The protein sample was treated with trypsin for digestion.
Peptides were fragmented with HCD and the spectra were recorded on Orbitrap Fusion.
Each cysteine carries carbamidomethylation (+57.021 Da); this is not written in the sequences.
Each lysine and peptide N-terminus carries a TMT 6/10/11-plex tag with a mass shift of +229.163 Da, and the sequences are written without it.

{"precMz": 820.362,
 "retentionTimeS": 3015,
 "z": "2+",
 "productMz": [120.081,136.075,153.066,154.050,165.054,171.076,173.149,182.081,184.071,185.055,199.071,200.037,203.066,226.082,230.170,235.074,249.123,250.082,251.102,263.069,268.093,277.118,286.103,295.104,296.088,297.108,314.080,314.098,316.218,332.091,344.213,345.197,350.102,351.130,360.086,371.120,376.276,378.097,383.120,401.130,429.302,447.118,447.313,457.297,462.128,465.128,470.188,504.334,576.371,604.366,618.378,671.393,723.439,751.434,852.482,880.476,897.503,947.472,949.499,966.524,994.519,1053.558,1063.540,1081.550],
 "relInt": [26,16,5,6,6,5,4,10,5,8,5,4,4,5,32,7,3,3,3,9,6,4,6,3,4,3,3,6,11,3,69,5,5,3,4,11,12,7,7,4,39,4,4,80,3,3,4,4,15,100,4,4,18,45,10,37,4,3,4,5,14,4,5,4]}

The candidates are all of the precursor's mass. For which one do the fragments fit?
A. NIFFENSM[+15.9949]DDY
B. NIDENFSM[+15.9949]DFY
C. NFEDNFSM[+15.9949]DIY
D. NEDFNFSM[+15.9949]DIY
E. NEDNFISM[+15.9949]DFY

The answer is NIFFENSM[+15.9949]DDY, option A. Matched b and y ions per candidate: 9 for A, 3 for B, 2 for C, 2 for D and 2 for E.

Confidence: secure, 99%
Explained peaks: Imm-F at 120.081; Imm-Y at 136.075; y1 at 182.081; cleaved tag at 230.170; internal SM[+15.9949] at 235.074; internal FE-CO at 249.123; internal M[+15.9949]D at 263.069; internal FE at 277.118; y2 at 297.108; a1 at 316.218; internal SM[+15.9949]D-H2O at 332.091; b1 at 344.213; internal SM[+15.9949]D at 350.102; internal M[+15.9949]DD at 378.097; a2 at 429.302; b2 at 457.297; internal SM[+15.9949]DD at 465.128; a3 at 576.371; b3 at 604.366; a4 at 723.439; b4 at 751.434; a5 at 852.482; b5 at 880.476; a6 at 966.524; b6 at 994.519; a7 at 1053.558; b7-H2O at 1063.540; b7 at 1081.550